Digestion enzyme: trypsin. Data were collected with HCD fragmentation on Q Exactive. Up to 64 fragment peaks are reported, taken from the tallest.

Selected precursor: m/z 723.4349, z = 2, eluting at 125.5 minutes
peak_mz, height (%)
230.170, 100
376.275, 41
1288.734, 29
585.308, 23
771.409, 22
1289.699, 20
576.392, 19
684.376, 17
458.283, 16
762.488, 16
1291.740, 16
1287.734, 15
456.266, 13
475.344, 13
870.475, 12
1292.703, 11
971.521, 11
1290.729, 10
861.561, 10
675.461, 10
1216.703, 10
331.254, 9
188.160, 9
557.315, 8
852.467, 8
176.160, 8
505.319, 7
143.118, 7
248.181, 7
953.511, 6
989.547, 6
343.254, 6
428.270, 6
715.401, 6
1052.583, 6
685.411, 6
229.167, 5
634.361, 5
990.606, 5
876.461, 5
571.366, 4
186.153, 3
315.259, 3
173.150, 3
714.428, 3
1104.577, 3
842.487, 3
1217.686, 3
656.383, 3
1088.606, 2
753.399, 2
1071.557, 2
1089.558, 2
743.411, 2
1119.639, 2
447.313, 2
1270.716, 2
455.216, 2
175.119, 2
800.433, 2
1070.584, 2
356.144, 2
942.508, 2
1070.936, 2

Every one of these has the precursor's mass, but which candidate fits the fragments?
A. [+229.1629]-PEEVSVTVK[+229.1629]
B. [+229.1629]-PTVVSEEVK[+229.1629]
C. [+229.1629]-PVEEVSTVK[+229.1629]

A.

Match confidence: firm, 99%
What each peak is:
whole tag: 230.17
y1: 376.28
b3: 585.31
b5: 771.41
y3: 576.39
b4: 684.38
y5: 762.49
b2: 456.27
y2: 475.34
b6: 870.48
b7: 971.52
y6: 861.56
y4: 675.46
a3: 557.32
b6-H2O: 852.47
b7-H2O: 953.51
a2: 428.27
b8-H2O: 1052.58
y7: 990.61
parent-H2O 2+: 714.43
a4: 656.38
b5-H2O: 753.40
a5: 743.41
y8: 1119.64
b8: 1070.58